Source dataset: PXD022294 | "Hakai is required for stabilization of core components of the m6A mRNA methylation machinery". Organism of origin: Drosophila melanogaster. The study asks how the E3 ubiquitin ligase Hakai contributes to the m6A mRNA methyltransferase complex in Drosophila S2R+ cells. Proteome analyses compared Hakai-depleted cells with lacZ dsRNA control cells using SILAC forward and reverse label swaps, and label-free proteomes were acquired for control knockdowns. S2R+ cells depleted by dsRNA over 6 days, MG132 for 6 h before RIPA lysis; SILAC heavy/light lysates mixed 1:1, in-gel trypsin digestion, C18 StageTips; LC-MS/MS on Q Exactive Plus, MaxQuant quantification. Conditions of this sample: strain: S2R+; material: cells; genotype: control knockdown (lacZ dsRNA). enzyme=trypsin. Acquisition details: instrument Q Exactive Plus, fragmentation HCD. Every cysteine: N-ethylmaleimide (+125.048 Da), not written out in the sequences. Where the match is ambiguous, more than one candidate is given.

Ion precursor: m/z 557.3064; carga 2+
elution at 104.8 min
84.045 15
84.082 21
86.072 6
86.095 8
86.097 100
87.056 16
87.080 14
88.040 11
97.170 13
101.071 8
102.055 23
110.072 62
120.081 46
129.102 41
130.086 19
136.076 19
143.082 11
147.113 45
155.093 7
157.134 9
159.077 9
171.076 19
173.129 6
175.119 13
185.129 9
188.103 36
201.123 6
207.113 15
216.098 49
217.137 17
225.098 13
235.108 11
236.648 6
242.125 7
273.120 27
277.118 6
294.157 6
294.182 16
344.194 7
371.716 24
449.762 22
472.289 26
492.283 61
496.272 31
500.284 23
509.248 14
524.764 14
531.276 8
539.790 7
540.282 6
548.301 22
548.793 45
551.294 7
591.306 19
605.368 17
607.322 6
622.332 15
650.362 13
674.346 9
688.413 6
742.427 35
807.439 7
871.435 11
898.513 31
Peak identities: 147.113 (y1 +K), 294.182 (y2 +F), 492.283 (y4 +PT), 605.368 (y5 +L), 742.427 (y6 +H), 371.716 (y6²⁺), 898.513 (y8 +GV), 449.762 (y8²⁺), 500.284 (y9²⁺ +T), 216.098 (b2 +NT), 273.120 (b3 +G), 509.248 (b5 +VH), 622.332 (b6 +L), 129.102 (y1-H2O), 130.086 (y1-NH3), 87.056 (a1), 188.103 (a2), 548.301 (precursor-H2O²⁺), 548.793 (precursor-NH3²⁺), 159.077 (int(TG)), 294.157 (int(GVH)), 84.082 (imm(K-NH3)), 86.097 (imm(L/I)), 110.072 (imm(H)), 120.081 (imm(F))
Suggested sequence: NTGVHLPTFK
Confidence in the match: confident
Molecular formula: C51H80N14O14 | Precursor mass error: +0.4 ppm | Share of listed intensity explained: 64% | Bond coverage: 8 of 9 | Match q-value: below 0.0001 | Measured neutral mass: 1112.598 Da | Order taken from the database: P7-T8